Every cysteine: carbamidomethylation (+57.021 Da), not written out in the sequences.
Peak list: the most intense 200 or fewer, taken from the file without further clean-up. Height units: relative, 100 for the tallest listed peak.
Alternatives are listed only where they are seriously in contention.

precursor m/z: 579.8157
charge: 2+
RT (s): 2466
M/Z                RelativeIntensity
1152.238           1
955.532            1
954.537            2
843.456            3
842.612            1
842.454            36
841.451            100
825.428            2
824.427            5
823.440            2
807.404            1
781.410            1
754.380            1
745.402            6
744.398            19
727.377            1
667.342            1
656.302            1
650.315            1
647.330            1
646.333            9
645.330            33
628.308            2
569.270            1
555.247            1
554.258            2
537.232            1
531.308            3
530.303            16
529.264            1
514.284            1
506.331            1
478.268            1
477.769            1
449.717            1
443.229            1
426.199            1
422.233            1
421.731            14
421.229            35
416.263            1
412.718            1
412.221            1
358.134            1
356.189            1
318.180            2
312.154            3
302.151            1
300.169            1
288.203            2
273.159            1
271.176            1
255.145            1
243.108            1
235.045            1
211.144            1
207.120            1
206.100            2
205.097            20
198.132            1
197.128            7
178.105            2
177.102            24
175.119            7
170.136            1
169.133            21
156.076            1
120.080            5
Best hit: GFIPVDNQLR
ID confidence: 99%
Mods: none; Formula: C52H83N15O15; Error: -2.1 ppm; Explained intensity: 96%; Bonds covered: 8 of 9; Protein: Dihydrolipoyl dehydrogenase (lpdA, Q5ZVD8); Species: Legionella pneumophila; Order not shown by the fragments: G1-F2
Matched peaks: 120.080 -> imm(F) | 169.133 -> internal PV-CO | 170.136 -> internal PV-CO 13C | 175.119 -> y1 | 177.102 -> a2 | 178.105 -> a2 13C | 197.128 -> internal PV | 198.132 -> internal PV 13C | 205.097 -> b2 | 206.100 -> b2 13C | 211.144 -> internal IP | 243.108 -> internal NQ | 271.176 -> y2-NH3 | 288.203 -> y2 | 300.169 -> b3-H2O | 312.154 -> internal PVD | 318.180 -> b3 | 358.134 -> internal DNQ | 412.221 -> y7-H2O^2 | 412.718 -> y7-NH3^2 | 416.263 -> y3 | 421.229 -> y7^2 | 421.731 -> y7^2 13C | 422.233 -> y7^2 13C2 | 426.199 -> internal PVDN | 477.769 -> y8^2 | 478.268 -> y8^2 13C | 530.303 -> y4 | 531.308 -> y4 13C | 554.258 -> internal PVDNQ | 628.308 -> y5-NH3 | 645.330 -> y5 | 646.333 -> y5 13C | 667.342 -> internal PVDNQL | 727.377 -> y6-NH3 | 744.398 -> y6 | 745.402 -> y6 13C | 823.440 -> y7-H2O | 824.427 -> y7-NH3 | 825.428 -> y7-NH3 13C | 841.451 -> y7 | 842.454 -> y7 13C | 843.456 -> y7 13C2 | 954.537 -> y8 | 955.532 -> y8 13C

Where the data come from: The study's record names Legionella pneumophila subsp. pneumophila and Legionella pneumophila subsp. pneumophila str. Philadelphia 1. Conditions of this sample: strain: Philadelphia 1 (ATCC 33152); extract: StrepXT affinity purification, SDS-PAGE gel band. The digest was prepared with trypsin. Instrument of acquisition: Orbitrap Exploris 240.